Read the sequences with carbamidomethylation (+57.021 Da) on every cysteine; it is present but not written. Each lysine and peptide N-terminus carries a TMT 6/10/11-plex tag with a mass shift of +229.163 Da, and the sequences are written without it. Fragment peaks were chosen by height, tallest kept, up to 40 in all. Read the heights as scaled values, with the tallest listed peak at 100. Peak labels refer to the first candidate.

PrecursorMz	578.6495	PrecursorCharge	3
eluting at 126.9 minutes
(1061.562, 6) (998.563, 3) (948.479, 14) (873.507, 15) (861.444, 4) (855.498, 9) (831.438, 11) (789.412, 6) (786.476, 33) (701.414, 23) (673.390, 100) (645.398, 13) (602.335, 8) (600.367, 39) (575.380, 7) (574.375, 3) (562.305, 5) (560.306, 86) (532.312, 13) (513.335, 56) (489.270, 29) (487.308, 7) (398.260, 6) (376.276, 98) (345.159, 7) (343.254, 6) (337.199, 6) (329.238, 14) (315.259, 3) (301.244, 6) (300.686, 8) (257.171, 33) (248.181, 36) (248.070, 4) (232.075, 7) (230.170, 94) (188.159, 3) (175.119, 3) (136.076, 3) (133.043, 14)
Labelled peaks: 376.276 (y1 +K); 513.335 (y2 +H); 257.171 (y2++); 600.367 (y3 +S); 300.686 (y3++); 701.414 (y4 +T); 861.444 (y5 +C); 948.479 (y6 +S); 1061.562 (y7 +L); 329.238 (b1 +V); 489.270 (b2 +C); 560.306 (b3 +A); 673.390 (b4 +L); 786.476 (b5 +L); 873.507 (b6 +S); 855.498 (b6-H2O); 301.244 (a1); 532.312 (a3); 645.398 (a4); 232.075 (int. CA); 248.070 (int. SC); 345.159 (int. CAL); 133.043 (Imm-C(cam)); 230.170 (whole tag)
Candidates:
1. VCALLSCTSHK [highly likely]
Mods: only the fixed ones
Molecular formula: C68[13C]8H130N18[15N]2O21S2
Explained intensity: 86%
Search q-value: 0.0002
Source protein: Aldo-keto reductase family 1 member B1 (AKR1B1, P15121)
Position in protein: 298-308
Measured neutral mass: 1732.927 Da

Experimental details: The sample material stems from Homo sapiens. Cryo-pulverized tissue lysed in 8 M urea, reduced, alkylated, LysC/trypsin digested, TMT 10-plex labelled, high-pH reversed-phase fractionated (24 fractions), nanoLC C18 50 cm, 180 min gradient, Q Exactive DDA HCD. Enzymatic digestion was performed using trypsin. Precursors were fragmented using HCD; instrument: Q Exactive.